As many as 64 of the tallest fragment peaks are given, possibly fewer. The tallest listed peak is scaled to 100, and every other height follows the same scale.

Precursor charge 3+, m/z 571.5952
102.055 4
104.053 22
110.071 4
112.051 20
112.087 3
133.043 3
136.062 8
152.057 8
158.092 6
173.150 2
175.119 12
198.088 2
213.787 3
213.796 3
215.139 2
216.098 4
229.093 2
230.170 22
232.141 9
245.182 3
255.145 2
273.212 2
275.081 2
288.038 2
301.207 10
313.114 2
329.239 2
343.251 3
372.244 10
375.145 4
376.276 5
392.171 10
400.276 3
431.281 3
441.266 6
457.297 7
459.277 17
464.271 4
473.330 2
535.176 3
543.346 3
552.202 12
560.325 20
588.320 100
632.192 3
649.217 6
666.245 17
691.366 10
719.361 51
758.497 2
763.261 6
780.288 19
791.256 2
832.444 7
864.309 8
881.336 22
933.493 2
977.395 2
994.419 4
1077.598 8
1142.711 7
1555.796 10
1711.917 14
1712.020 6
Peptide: [+229.1629]-AASEMLTNNC[+57.0215]C[+57.0215]GR [99%]
Modified residues: a TMT 6/10/11-plex tag on the N-terminus, carbamidomethylation on C10 and carbamidomethylation on C11
Chemical formula: C63[13C]4H114N21[15N]O24S3
Calculated mass: 1711.7643 Da
Explained intensity: 76%
Bond coverage: 12 of 12
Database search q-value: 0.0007
From protein: Transmembrane protease serine 11B (TMPRSS11B, Q86T26)
Position in protein: 161-173
Organism: Homo sapiens
Observed mass: 1711.764 Da
Marked peaks: 588.320 (b4), 719.361 (b5), 881.336 (y7), 230.170 (intact tag), 104.053 (Imm-M), 560.325 (a4), 780.288 (y6), 459.277 (b3), 666.245 (y5), 552.202 (y4), 175.119 (y1), 392.171 (y3), 301.207 (b1), 691.366 (a5), 372.244 (b2), 232.141 (y2), 864.309 (y7-NH3), 832.444 (b6), 649.217 (y5-NH3), 763.261 (y6-NH3), 158.092 (y1-NH3), 441.266 (b3-H2O), 102.055 (Imm-E), 216.098 (internal TN), 375.145 (y3-NH3), 994.419 (y8), 112.087 (Imm-R-NH3), 535.176 (y4-NH3), 431.281 (a3), 133.043 (Imm-C(cam)), 933.493 (b7), 275.081 (internal NC[+57.0215]), 977.395 (y8-NH3), 229.093 (internal NN), 198.088 (internal TN-H2O), 273.212 (a1), 215.139 (internal LT)

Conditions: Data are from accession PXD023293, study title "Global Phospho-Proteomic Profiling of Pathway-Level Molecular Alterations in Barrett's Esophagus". The material is from Homo sapiens. Sample conditions: material: esophageal biopsy; multiplexed: Barrett's esophagus, paired adjacent normal and non-Barrett's control biopsies. The digesting enzyme was trypsin. Instrument = Q Exactive HF-X. Processing: isotope clusters collapsed and converted to charge 1; other peaks left as measured.